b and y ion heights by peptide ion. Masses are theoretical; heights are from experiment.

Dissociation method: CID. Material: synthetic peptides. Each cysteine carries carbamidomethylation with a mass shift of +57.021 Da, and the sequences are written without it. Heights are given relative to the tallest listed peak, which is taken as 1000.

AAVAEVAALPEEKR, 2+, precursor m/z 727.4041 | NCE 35
[242.150,25] "b3"
[303.214,73] "y2"
[313.187,39] "b4"
[421.740,2] "y7^2"
[432.257,31] "y3"
[442.230,119] "b5"
[457.259,10] "y8^2"
[506.793,32] "y9^2"
[541.298,123] "b6"
[561.299,14] "y4"
[571.314,41] "y10^2"
[606.833,170] "y11^2"
[612.335,152] "b7"
[640.348,10] "b13^2"
[656.367,126] "y12^2"
[658.352,1000] "y5"
[683.372,229] "b8"
[691.886,24] "y13^2"
[771.436,406] "y6"
[796.456,179] "b9"
[842.473,546] "y7"
[893.509,4] "b10"
[913.510,736] "y8"
[1012.579,280] "y9"
[1022.552,5] "b11"
[1141.621,106] "y10"
[1151.594,18] "b12"
[1212.658,48] "y11"
[1279.689,6] "b13"
[1311.727,2] "y12"
[1382.764,1] "y13"

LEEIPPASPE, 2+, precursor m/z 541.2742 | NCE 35
[243.134,25] "b2"
[245.113,66] "y2"
[332.145,262] "y3"
[372.177,51] "b3"
[403.182,8] "y4"
[485.261,843] "b4"
[500.235,66] "y5"
[582.313,48] "b5"
[597.288,1000] "y6"
[679.366,12] "b6"
[710.372,24] "y7"
[750.403,306] "b7"
[837.435,81] "b8"
[839.415,10] "y8"
[934.488,9] "b9"
[968.457,1] "y9"

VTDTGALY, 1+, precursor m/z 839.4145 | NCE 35
[295.165,7] "y2"
[316.150,7] "b3"
[366.202,4] "y3"
[417.198,18] "b4"
[423.224,8] "y4"
[474.219,20] "b5"
[524.271,41] "y5"
[545.257,258] "b6"
[639.298,42] "y6"
[658.341,1000] "b7"
[740.346,9] "y7"

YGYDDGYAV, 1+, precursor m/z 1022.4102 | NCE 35
[352.187,4] "y3"
[384.155,53] "b3"
[409.208,2] "y4"
[499.182,490] "b4"
[524.235,68] "y5"
[614.209,553] "b5"
[639.262,58] "y6"
[671.231,238] "b6"
[802.325,104] "y7"
[834.294,953] "b7"
[859.347,127] "y8"
[905.331,1000] "b8"

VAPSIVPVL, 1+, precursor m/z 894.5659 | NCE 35
[268.166,2] "b3"
[328.223,57] "y3"
[355.198,5] "b4"
[427.292,85] "y4"
[468.282,120] "b5"
[540.376,7] "y5"
[567.350,1000] "b6"
[627.408,1] "y6"
[664.403,29] "b7"
[724.460,406] "y7"
[763.471,200] "b8"
[795.497,4] "y8"

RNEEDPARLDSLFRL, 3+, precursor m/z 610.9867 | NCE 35
[218.139,1] "y3^2"
[265.122,1] "b4^2"
[271.151,9] "b2"
[288.203,1] "y2"
[371.162,1] "b6^2"
[400.194,12] "b3"
[432.253,1] "y7^2"
[435.271,4] "y3"
[484.731,7] "b8^2"
[510.303,8] "y8^2"
[529.237,53] "b4"
[541.273,3] "b9^2"
[548.355,6] "y4"
[594.348,1000] "y10^2"
[598.786,45] "b10^2"
[635.388,73] "y5"
[642.302,3] "b11^2"
[644.263,699] "b5"
[651.862,32] "y11^2"
[698.844,19] "b12^2"
[716.383,22] "y12^2"
[741.316,1] "b6"
[750.414,11] "y6"
[772.379,16] "b13^2"
[780.904,9] "y13^2"
[812.353,5] "b7"
[837.926,21] "y14^2"
[850.429,5] "b14^2"
[863.499,17] "y7"
[968.454,1] "b8"
[1019.600,1] "y8"
[1090.637,3] "y9"
[1560.802,1] "y13"

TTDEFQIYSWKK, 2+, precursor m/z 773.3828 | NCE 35
[275.208,99] "y2"
[318.130,63] "b3"
[447.172,144] "b4"
[461.287,114] "y3"
[476.766,8] "y7^2"
[548.319,419] "y4"
[550.300,101] "y8^2"
[594.241,70] "b5"
[614.822,415] "y9^2"
[672.335,700] "y10^2"
[700.330,40] "b11^2"
[711.382,1000] "y5"
[722.299,140] "b6"
[722.859,341] "y11^2"
[824.466,485] "y6"
[835.383,115] "b7"
[952.525,606] "y7"
[998.447,101] "b8"
[1085.479,29] "b9"
[1099.594,498] "y8"
[1228.636,93] "y9"
[1271.558,56] "b10"
[1343.663,251] "y10"
[1399.653,20] "b11"

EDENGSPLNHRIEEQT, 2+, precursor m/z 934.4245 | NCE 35
[374.119,6] "b3"
[377.167,23] "y3"
[488.162,65] "b4"
[506.209,14] "y4"
[545.184,31] "b5"
[547.231,10] "b10^2"
[570.294,16] "y9^2"
[618.820,134] "y10^2"
[619.293,134] "y5"
[625.281,65] "b11^2"
[632.216,45] "b6"
[662.336,53] "y11^2"
[690.847,130] "y12^2"
[729.269,49] "b7"
[746.345,202] "b13^2"
[747.868,272] "y13^2"
[775.394,320] "y6"
[810.866,496] "b14^2"
[812.390,869] "y14^2"
[842.353,26] "b8"
[874.895,1000] "b15^2"
[912.453,398] "y7"
[956.396,12] "b9"
[1026.496,288] "y8"
[1093.454,77] "b10"
[1139.580,46] "y9"
[1236.633,735] "y10"
[1249.556,92] "b11"
[1323.665,72] "y11"
[1362.640,100] "b12"
[1380.687,80] "y12"
[1491.682,65] "b13"
[1494.729,15] "y13"
[1620.725,40] "b14"
[1623.772,21] "y14"

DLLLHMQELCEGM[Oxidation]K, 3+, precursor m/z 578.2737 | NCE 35
[176.088,1] "y3^2"
[229.118,93] "b2"
[240.610,2] "y4^2"
[294.148,3] "y2"
[296.676,1] "b5^2"
[320.625,17] "y5^2"
[342.202,47] "b3"
[351.170,26] "y3"
[362.197,6] "b6^2"
[377.167,33] "y6^2"
[426.226,22] "b7^2"
[441.688,15] "y7^2"
[455.286,22] "b4"
[480.212,43] "y4"
[490.747,81] "b8^2"
[505.718,18] "y8^2"
[547.289,167] "b9^2"
[571.238,82] "y9^2"
[592.345,13] "b5"
[627.305,48] "b10^2"
[640.243,251] "y5"
[696.309,425] "y11^2"
[720.336,39] "b12^2"
[723.386,11] "b6"
[753.327,1000] "y6"
[793.854,64] "b13^2"
[851.444,22] "b7"
[882.370,36] "y7"
[980.487,49] "b8"
[1093.571,11] "b9"
[1141.469,3] "y9"
[1253.602,1] "b10"

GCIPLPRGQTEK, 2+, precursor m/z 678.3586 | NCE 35
[218.059,117] "b2"
[276.155,11] "y2"
[331.143,57] "b3"
[377.203,23] "y3"
[408.222,26] "y7^2"
[426.231,3] "b8^2"
[428.196,29] "b4"
[464.764,13] "y8^2"
[490.261,2] "b9^2"
[505.262,12] "y4"
[513.291,1000] "y9^2"
[541.280,33] "b5"
[562.283,24] "y5"
[569.833,193] "y10^2"
[605.306,13] "b11^2"
[638.333,4] "b6"
[649.848,18] "y11^2"
[718.384,13] "y6"
[794.434,14] "b7"
[815.437,317] "y7"
[851.456,13] "b8"
[928.521,49] "y8"
[979.514,42] "b9"
[1025.574,906] "y9"
[1080.562,37] "b10"
[1138.658,33] "y10"
[1209.604,94] "b11"

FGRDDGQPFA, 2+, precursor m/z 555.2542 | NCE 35
[205.097,1] "b2"
[237.123,34] "y2"
[324.640,1] "b6^2"
[334.176,584] "y3"
[361.198,6] "b3"
[388.670,4] "b7^2"
[437.196,143] "b8^2"
[453.209,1] "y8^2"
[462.235,7] "y4"
[476.225,9] "b4"
[481.720,1] "y9^2"
[510.730,712] "b9^2"
[519.256,16] "y5"
[591.252,23] "b5"
[634.283,4] "y6"
[648.274,12] "b6"
[749.310,4] "y7"
[776.332,1000] "b7"
[873.385,7] "b8"
[905.411,4] "y8"
[962.433,3] "y9"
[1020.453,2] "b9"

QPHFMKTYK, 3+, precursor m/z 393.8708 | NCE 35
[147.113,219] "y1"
[182.092,12] "b3^2"
[206.116,44] "y3^2"
[226.119,64] "b2"
[255.627,15] "b4^2"
[270.163,69] "y4^2"
[310.176,110] "y2"
[321.147,33] "b5^2"
[335.683,271] "y5^2"
[385.194,144] "b6^2"
[409.217,773] "y6^2"
[411.224,256] "y3"
[435.718,34] "b7^2"
[477.747,644] "y7^2"
[510.246,64] "b4"
[517.250,1000] "b8^2"
[526.273,718] "y8^2"
[539.319,193] "y4"
[641.286,30] "b5"
[670.359,69] "y5"
[769.381,4] "b6"
[817.428,15] "y6"
[870.429,1] "b7"

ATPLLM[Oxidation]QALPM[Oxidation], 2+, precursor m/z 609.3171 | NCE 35
[173.092,1] "b2"
[263.106,965] "y2"
[270.145,19] "b3"
[376.190,156] "y3"
[383.229,134] "b4"
[447.227,40] "y4"
[496.313,194] "b5"
[575.286,469] "y5"
[643.348,475] "b6"
[722.321,210] "y6"
[771.407,47] "b7"
[835.405,235] "y7"
[842.444,134] "b8"
[948.489,11] "y8"
[955.528,1000] "b9"
[1045.542,9] "y9"
[1052.581,69] "b10"